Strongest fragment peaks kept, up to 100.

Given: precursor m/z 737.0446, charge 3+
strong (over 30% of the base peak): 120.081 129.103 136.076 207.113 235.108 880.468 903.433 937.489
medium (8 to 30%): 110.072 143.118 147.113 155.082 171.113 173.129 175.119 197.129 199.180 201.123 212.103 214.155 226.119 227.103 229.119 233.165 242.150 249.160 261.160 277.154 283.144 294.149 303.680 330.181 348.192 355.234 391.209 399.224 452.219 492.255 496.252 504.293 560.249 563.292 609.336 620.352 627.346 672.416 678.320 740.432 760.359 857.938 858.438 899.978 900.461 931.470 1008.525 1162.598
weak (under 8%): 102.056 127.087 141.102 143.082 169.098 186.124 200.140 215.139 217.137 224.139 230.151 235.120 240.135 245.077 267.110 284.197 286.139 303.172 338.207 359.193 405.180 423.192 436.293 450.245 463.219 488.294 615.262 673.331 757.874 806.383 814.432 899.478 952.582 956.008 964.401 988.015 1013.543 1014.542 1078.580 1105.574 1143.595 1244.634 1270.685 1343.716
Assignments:
102.056,imm(E)
110.072,imm(H)
120.081,imm(F)
129.103,y1-H2O
136.076,imm(Y)
147.113,y1
207.113,a2
230.151,y2-CH4SO
235.108,b2
294.149,y2
330.181,b3-H2O
348.192,b3
359.193,y3-CH4SO
405.180,y3-H2O
423.192,y3
463.219,internal FSID
496.252,y4-CH4SO
560.249,y4
609.336,y5-CH4SO
673.331,y5
757.874,y12++
857.938,y14++
858.438,y14++ 13C
899.478,y15-CH4SO++
899.978,y15-CH4SO++ 13C
900.461,y7
931.470,y15++
988.015,y16++
1013.543,y8
1014.542,y8 13C
1270.685,y10
Rank 1: AYIFSIDEKELNILHEM(+15.99)K
Confidence in the match: 99%
Modifications: oxidation on M17
Error: -0.8 ppm
Matched intensity: 44%
Cleavages seen: 12 of 17
Species: Homo sapiens
Order not fixed by the main ion series: A1-Y2, S5-I6, D7-E8, K9-E10, N12-I13
Probably co-isolated: FYGPAGPYGIFAGR (2+), giving y1 175.119, y4 450.245, y6 620.352, y8 880.468, y9 937.489, y10 1008.525, y11 1105.574, y12 1162.598

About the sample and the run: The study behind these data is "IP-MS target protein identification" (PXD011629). Sample details: material: SDS-PAGE gel band of immunoprecipitate; treatment: immunoprecipitation with monoclonal antibody; extract: antibody pull-down, in-gel digest. Digestion enzyme: trypsin. The spectra were recorded with HCD fragmentation.